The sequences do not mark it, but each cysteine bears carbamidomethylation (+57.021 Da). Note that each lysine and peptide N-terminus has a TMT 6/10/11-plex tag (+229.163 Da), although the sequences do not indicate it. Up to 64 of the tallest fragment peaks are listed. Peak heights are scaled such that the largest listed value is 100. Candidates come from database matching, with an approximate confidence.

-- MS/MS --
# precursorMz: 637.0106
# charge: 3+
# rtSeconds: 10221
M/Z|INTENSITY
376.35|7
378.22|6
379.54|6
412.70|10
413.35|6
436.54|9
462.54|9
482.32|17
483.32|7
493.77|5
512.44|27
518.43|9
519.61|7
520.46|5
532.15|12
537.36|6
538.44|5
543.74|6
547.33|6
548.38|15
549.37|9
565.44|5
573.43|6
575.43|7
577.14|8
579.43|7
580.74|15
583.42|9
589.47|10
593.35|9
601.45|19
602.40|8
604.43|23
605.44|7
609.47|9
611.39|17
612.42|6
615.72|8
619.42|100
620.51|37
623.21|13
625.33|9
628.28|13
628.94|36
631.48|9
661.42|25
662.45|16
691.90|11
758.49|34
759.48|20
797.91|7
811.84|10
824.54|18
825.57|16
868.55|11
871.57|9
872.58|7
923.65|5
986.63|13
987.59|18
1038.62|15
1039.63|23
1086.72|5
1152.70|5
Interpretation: GNFIYVDIFEGHLR
P(correct): 0.99
Theoretical neutral mass: 1908.0097 Da | Matched intensity: 28% | Bonds covered: 8 of 13 | Protein: Chondroitin sulfate proteoglycan 4 (Cspg4, Q8VHY0) | Location: 249-262 | Neutral mass: 1908.010 Da | Residues the ladder does not order: G1-F3, G11-R14
Marked peaks:
y(7)++ 436.54
y(4) 482.32
y(4) 13C 483.32
y(8)++ 493.77
b(3) 548.38
y(5)-H2O 593.35
y(5) 611.39
y(5) 13C 612.42
b(4) 661.42
y(6) 758.49
y(6) 13C 759.48
b(12)++ or y(13)++ 811.84
b(5) 824.54
y(7) 871.57
b(6) 923.65
y(8) 986.63
b(7) 1038.62

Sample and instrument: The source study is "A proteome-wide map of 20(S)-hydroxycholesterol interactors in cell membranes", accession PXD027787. Sample origin: Mus musculus. The sample: strain: NIH3T3; material: cell lysate; extract: biotinylated 20(S)-hydroxycholesterol probe pulldown; method: TMT10plex labelling, real-time search. Protease: trypsin. Fragmentation | CID. The fragment scans are low resolution (about ±0.5 m/z).